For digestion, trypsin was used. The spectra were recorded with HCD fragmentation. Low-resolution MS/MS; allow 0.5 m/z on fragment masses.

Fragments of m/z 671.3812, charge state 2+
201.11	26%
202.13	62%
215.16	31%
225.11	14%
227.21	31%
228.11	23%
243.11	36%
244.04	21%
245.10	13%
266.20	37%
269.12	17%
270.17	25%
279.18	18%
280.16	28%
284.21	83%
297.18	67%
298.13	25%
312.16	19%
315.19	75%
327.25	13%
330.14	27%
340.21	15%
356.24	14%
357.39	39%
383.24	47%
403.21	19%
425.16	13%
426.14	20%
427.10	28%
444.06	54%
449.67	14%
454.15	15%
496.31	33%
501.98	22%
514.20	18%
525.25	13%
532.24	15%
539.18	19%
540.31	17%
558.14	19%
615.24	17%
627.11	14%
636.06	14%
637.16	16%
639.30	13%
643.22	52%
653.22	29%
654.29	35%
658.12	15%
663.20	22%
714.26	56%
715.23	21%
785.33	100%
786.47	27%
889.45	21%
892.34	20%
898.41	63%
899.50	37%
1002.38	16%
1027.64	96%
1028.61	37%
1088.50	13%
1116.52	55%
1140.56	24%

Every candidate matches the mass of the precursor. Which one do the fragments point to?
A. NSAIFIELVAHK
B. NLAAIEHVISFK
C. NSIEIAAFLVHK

C
Compare the matched b and y ions: 4 for A, 4 for B and 15 for C.

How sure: 99%
Marked peaks:
ion	m/z
y7	785.33
y9	1027.64
y2	284.21
b3	315.19
b3-H2O	297.18
y8	898.41
b2	202.13
y6	714.26
b4	444.06
y5	643.22
y3	383.24
y2-H2O	266.20
y8+i	899.50
y9+i	1028.61
y4	496.31
b4-NH3	427.10
y7+i	786.47
y10	1140.56
y6+i	715.23
b4-H2O	426.14
b5-H2O	539.18
y9(2+)	514.20
y8(2+)	449.67